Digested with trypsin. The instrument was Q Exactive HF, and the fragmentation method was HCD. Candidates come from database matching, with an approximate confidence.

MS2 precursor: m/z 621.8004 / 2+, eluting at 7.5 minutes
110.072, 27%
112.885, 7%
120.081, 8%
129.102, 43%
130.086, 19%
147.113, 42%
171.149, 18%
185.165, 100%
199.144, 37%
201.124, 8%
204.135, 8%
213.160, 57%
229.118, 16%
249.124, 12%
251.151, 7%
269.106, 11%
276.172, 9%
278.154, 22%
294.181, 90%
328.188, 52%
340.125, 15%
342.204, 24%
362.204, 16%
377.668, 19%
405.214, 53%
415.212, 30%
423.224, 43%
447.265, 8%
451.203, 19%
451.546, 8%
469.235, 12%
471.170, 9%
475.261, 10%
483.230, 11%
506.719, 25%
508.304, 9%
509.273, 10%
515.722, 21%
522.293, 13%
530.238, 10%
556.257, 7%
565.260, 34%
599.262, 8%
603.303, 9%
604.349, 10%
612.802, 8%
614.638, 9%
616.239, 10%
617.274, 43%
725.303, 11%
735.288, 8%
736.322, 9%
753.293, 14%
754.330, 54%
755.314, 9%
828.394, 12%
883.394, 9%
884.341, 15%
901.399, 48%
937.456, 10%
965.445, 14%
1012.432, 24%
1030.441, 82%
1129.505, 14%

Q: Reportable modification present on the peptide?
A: None.

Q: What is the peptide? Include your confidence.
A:
  IVEFHSDHMK, high

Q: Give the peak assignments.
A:
y(1) +K	147.113
y(2) +M	278.154
y(3) +H	415.212
y(4) +D	530.238
y(5) +S	617.274
y(6) +H	754.330
y(6)^2	377.668
y(7) +F	901.399
y(7)^2	451.203
y(8) +E	1030.441
y(8)^2	515.722
y(9) +V	1129.505
y(9)^2	565.260
b(2) +IV	213.160
b(3) +E	342.204
b(7)	828.394
b(8) +H	965.445
b(8)^2	483.230
y(1)-H2O	129.102
y(1)-NH3	130.086
y(5)-H2O	599.262
y(6)-H2O	736.322
y(7)-H2O	883.394
y(8)-H2O	1012.432
y(8)-H2O^2	506.719
y(9)-H2O^2	556.257
a(2)	185.165
a(8)	937.456
precursor-H2O^2	612.802
internal-VE-CO	201.124
internal-VE	229.118
internal-HM	269.106
internal-HSD	340.125
imm H	110.072
imm F	120.081

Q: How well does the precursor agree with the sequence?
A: We calculate m/z 621.8004, so the error is 0.0 ppm.

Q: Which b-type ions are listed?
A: b2, b3, b7 and b8.

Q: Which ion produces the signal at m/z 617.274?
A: The signal at m/z 617.274 corresponds to y(5), namely the last 5 residues (SDHMK), charge 1+.